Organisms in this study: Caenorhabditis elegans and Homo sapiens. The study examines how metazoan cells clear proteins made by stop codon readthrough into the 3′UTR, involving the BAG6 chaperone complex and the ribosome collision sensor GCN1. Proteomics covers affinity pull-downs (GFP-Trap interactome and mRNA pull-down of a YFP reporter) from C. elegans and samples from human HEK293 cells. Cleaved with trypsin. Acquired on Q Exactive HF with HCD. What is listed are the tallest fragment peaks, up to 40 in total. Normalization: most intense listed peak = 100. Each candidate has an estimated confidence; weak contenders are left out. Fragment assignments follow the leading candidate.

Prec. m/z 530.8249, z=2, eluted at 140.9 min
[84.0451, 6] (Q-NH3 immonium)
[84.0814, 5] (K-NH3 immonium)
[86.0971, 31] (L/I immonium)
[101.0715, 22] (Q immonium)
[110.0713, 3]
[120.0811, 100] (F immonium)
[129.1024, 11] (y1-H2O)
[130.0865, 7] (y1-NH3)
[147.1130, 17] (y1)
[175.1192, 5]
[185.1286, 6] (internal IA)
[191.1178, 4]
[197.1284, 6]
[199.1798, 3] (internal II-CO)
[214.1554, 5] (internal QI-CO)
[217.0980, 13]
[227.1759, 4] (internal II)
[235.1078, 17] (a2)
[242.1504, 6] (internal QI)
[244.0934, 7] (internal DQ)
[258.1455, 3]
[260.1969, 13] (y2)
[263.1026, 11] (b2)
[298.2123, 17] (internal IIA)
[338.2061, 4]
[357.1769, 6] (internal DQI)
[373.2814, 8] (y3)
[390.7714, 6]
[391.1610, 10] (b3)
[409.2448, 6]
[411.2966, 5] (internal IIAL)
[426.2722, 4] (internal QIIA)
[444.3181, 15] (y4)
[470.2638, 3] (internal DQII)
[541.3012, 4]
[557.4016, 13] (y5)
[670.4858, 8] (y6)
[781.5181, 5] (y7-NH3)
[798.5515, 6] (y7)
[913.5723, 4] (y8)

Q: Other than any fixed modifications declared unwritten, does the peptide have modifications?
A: No, none to report.

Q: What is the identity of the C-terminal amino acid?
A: It is lysine (K).

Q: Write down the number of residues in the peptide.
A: Length: 9 residues.

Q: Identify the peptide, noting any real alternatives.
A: FDQIIALLK [0.99]

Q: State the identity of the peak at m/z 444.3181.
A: The signal at m/z 444.3181 corresponds to y4, namely the last 4 residues (ALLK), charge 1+.

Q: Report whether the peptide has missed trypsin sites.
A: None.

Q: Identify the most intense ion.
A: The ion F immonium gives the peak at m/z 120.0811; it corresponds to the immonium ion of phenylalanine.

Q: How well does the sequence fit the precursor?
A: Theoretical m/z 530.8237; mass error +2.3 ppm.